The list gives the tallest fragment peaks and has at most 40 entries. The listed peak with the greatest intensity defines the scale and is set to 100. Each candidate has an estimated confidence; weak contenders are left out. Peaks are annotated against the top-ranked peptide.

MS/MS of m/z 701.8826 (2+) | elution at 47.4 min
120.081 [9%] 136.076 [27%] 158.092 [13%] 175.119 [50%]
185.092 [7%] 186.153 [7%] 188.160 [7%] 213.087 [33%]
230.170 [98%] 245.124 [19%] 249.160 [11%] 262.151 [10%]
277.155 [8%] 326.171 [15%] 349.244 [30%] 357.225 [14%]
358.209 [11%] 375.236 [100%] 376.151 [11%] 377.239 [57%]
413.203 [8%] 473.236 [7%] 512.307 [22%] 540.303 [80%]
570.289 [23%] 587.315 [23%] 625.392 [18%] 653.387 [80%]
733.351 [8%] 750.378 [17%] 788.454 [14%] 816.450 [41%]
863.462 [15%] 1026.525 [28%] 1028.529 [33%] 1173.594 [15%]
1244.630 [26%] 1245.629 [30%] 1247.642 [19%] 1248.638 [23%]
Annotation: 175.12: y_1 +R, 262.15: y_2 +S, 375.24: y_3 +L, 587.32: y_5 +PD, 750.38: y_6 +Y, 863.46: y_7 +L, 1026.53: y_8 +Y, 377.24: b_1 +[+229.1629]-F, 540.30: b_2 +Y, 653.39: b_3 +L, 816.45: b_4 +Y, 1028.53: b_6 +PD, 158.09: y_1-NH3, 245.12: y_2-NH3, 357.23: y_3-H2O, 358.21: y_3-NH3, 473.24: y_4-NH3, 570.29: y_5-NH3, 733.35: y_6-NH3, 349.24: a_1, 512.31: a_2, 625.39: a_3, 788.45: a_4, 185.09: int(PD-CO), 213.09: int(PD), 249.16: int(YL-CO), 277.16: int(YL), 326.17: int(PDL), 376.15: int(YPD), 413.20: int(PDLS), 120.08: imm. F, 136.08: imm. Y, 230.17: cleaved tag
Proposed peptides:
1. [+229.1629]-FYLYPDLSR [99%]
Mods: a TMT 6/10/11-plex tag on the N-terminus
Matched intensity: 88%
From protein: Sodium- and chloride-dependent GABA transporter 3 (Slc6a11, P31647)
Protein positions: 279-287
Measured neutral mass: 1401.751 Da

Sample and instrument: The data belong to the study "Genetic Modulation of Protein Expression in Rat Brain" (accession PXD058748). The sample was sourced from Rattus norvegicus. The sample: material: whole brain. Digest: trypsin. Acquisition details: instrument Orbitrap Fusion, fragmentation HCD.